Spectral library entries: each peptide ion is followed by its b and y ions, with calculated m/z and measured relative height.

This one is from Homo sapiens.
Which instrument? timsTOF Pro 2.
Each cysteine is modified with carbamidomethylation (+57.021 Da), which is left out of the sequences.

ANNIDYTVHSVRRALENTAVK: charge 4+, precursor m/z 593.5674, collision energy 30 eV
(246.181 51) = y2+
(300.130 82) = b3+
(413.214 55) = b4+
(661.352 63) = y6+
(790.455 100) = y14++
(799.413 52) = b14++
(922.510 21) = y16++
(980.024 52) = y17++
(1036.566 64) = y18++

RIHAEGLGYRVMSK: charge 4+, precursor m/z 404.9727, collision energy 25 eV
(270.192 69) = b2+
(304.169 58) = b5++
(365.185 44) = y3+
(407.251 26) = b3+
(420.723 100) = y7++
(477.266 66) = y8++
(478.288 53) = b4+
(570.298 42) = y10++
(577.315 69) = b10++
(607.331 26) = b5+
(620.355 37) = y5+
(664.353 23) = b6+
(692.369 91) = b12++
(840.440 49) = y7+
(1010.545 44) = y9+

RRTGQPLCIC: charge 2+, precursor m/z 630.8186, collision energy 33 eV
(313.210 83) = b2+
(452.163 67) = y3+
(471.279 100) = b4+
(662.300 53) = y5+
(790.359 54) = y6+
(948.428 29) = y8+
(1082.589 43) = b9+

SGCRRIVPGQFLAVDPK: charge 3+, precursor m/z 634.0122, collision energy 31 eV
(244.166 17) = y2+
(359.193 12) = y3+
(415.227 13) = b7++
(461.193 10) = b4+
(529.298 8) = y5+
(556.293 12) = b10++
(629.827 11) = b11++
(642.372 6) = y12++
(642.382 5) = y6+
(686.369 11) = b12++
(721.888 10) = b13++
(771.422 12) = b14++
(789.451 6) = y7+
(828.936 94) = b15++
(829.446 100) = b7+
(877.462 7) = b16++
(878.488 13) = y15++
(917.509 5) = y8+
(974.531 9) = y9+
(1071.583 5) = y10+

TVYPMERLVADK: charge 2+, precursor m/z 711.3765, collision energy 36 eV
(333.177 94) = y3+
(432.245 44) = y4+
(830.473 100) = y7+
(877.424 81) = b7+
(961.514 53) = y8+
(1058.566 60) = y9+
(1089.576 65) = b9+
(1160.613 13) = b10+
(1221.630 69) = y10+
(1275.640 82) = b11+

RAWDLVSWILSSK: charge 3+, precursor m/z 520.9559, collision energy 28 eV
(234.145 47) = y2+
(321.177 60) = y3+
(410.732 49) = y7++
(434.261 14) = y4+
(529.252 38) = b4+
(547.345 18) = y5+
(642.336 54) = b5+
(733.424 100) = y6+
(741.404 52) = b6+
(820.456 76) = y7+
(828.436 41) = b7+
(919.525 31) = y8+
(1014.516 4) = b8+

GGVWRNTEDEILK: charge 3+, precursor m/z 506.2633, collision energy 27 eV
(260.197 77) = y2+
(278.653 39) = b5++
(373.281 18) = y3+
(400.198 25) = b4+
(424.224 48) = y7++
(502.324 36) = y4+
(556.299 16) = b5+
(559.296 77) = y9++
(617.350 41) = y5+
(652.336 100) = y10++
(670.342 38) = b6+
(701.870 36) = y11++
(746.393 35) = y6+
(771.390 16) = b7+
(847.441 20) = y7+
(961.484 18) = y8+
(1015.459 25) = b9+
(1144.502 10) = b10+

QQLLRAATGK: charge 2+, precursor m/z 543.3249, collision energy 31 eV
(305.182 91) = y3+
(370.208 83) = b3+
(447.256 53) = y5+
(716.441 9) = y7+
(781.468 100) = b7+
(829.525 77) = y8+
(882.516 60) = b8+
(939.537 75) = b9+
(957.584 52) = y9+

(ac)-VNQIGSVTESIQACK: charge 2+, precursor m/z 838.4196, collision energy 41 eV
(378.181 29) = y3+
(506.239 52) = y4+
(706.355 28) = y6+
(835.398 35) = y7+
(841.441 24) = b8+
(936.445 100) = y8+
(1035.514 23) = y9+
(1122.546 31) = y10+
(1179.567 18) = y11+
(1292.651 12) = y12+
(1420.710 9) = y13+